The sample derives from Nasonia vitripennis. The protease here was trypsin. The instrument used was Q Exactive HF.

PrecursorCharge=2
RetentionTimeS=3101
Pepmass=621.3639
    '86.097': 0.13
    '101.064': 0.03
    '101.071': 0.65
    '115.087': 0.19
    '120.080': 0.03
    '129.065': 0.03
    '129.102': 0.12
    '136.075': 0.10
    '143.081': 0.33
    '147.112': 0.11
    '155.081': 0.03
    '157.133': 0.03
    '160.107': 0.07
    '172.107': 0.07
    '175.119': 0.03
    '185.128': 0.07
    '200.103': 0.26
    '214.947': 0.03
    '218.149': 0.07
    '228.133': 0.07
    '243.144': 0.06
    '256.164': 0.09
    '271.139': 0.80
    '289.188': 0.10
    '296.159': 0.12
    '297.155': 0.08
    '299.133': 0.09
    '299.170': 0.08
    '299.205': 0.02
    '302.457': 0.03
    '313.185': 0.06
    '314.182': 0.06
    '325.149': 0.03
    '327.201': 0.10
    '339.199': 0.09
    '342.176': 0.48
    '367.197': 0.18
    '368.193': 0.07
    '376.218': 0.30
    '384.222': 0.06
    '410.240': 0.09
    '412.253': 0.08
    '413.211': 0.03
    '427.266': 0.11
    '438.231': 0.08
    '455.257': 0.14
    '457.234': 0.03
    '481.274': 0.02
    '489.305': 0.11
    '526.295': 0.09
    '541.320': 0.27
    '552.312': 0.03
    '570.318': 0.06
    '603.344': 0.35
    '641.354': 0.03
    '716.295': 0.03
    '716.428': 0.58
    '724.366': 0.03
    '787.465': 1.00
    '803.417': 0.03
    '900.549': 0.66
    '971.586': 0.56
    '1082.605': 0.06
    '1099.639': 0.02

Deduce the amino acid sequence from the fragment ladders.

The precursor ion (m/z 621.3639, charge 2+) has a neutral mass of 1240.713 Da.

y ladder (C-terminus first), start = water + proton (19.018):
y1 147.112: +128.094 = K
y2 218.149: +71.037 = A
y3 289.188: +71.039 = A
y4 376.218: +87.030 = S
y5 489.305: +113.087 = L/I
y6 603.344: +114.039 = N
y7 716.428: +113.084 = L/I
y8 787.465: +71.037 = A
y9 900.549: +113.084 = L/I
y10 971.586: +71.037 = A
y11 1099.639: +128.053 = Q
Beyond the last y ion, up to the whole peptide (MH+): 142.08 = maybe A + A

b series, read from the N-terminus, starting from a proton (1.007):
b2 143.081: +142.074 = maybe A + A
b3 271.139: +128.058 = Q
b4 342.176: +71.037 = A
b5 455.257: +113.081 = L/I
b6 526.295: +71.038 = A

The steps fix <gap 142.074>QALALNLSAAK, where a mass stands for residues that they leave open. Leu and Ile weigh the same, so both are written L.

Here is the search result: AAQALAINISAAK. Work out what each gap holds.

- AA: calculated 142.074, observed 142.074
The whole peptide comes to 1240.714 Da, against 1240.713 measured.

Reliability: 0.99
Explained peaks:
mz,ion
787.465,y8
271.139,b3
900.549,y9
101.071,immonium Q
716.428,y7
971.586,y10
342.176,b4
603.344,y6
143.081,b2
376.218,y4
541.320,y11-18^2
200.103,internal-AQ
115.087,a2
455.257,b5
86.097,immonium L/I
129.102,y1-18
427.266,a5
147.112,y1
489.305,y5
289.188,y3
526.295,b6
256.164,internal-ALA
438.231,b5-17
299.170,internal-AIN
412.253,internal-LAIN
172.107,internal-AQ-28
218.149,y2
185.128,internal-AL
228.133,internal-IN
313.185,internal-QAL
384.222,internal-AQAL
314.182,a4
243.144,a3
157.133,internal-AL-28
325.149,b4-17
1099.639,y11